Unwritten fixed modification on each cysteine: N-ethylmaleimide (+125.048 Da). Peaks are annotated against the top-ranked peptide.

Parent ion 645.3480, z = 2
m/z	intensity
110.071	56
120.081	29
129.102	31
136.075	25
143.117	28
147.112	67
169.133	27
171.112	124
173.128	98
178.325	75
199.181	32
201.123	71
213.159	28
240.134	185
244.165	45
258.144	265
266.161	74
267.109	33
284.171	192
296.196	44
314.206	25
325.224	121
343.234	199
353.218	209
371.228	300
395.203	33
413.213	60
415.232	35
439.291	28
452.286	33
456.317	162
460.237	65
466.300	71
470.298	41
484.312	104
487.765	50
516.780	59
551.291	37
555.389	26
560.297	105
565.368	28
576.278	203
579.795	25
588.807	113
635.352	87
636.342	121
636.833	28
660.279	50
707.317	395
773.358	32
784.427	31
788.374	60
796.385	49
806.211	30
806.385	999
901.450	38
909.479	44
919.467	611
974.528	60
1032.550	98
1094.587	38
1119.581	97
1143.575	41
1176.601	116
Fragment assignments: 110.071 -> imm(H), 129.102 -> y1-H2O+, 136.075 -> imm(Y), 143.117 -> a2+, 147.112 -> y1+, 171.112 -> b2+, 173.128 -> internal SL-CO, 201.123 -> internal SL, 213.159 -> internal IV, 240.134 -> b3-H2O+, 258.144 -> b3+, 266.161 -> y2-H2O+, 267.109 -> internal EH, 284.171 -> y2+, 296.196 -> internal SLI-H2O, 314.206 -> internal SLI, 343.234 -> a4+, 353.218 -> b4-H2O+, 371.228 -> b4+, 395.203 -> y3-H2O+, 413.213 -> y3+, 456.317 -> a5+, 460.237 -> y7++, 466.300 -> b5-H2O+, 484.312 -> b5+, 516.780 -> y8++, 551.291 -> y9-H2O++, 560.297 -> y9++, 565.368 -> b6-H2O+, 576.278 -> y4+, 579.795 -> y10-H2O++, 588.807 -> y10++, 636.342 -> precursor-H2O++, 636.833 -> precursor-NH3++, 707.317 -> y5+, 788.374 -> y6-H2O+, 806.385 -> y6+, 901.450 -> y7-H2O+, 919.467 -> y7+, 1032.550 -> y8+, 1119.581 -> y9+, 1143.575 -> b10+, 1176.601 -> y10+
Candidates:
- LGSLIVMYEHK (0.99)
Modifications: none | Elemental formula: C59H96N14O16S | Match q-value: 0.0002 | Precursor neutral mass: 1288.681 Da | Cleavage: one end was not made by the enzyme | Stretches of unproven order: none

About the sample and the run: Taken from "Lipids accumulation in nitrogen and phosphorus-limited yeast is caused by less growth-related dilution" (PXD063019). The study's record names Yarrowia lipolytica and Rhodotorula toruloides. Sample details: strain: IFO0880; material: cells; method: label-free data-dependent acquisition, Orbitrap Fusion Lumos. Proteins were digested with trypsin. The spectra were recorded with HCD fragmentation.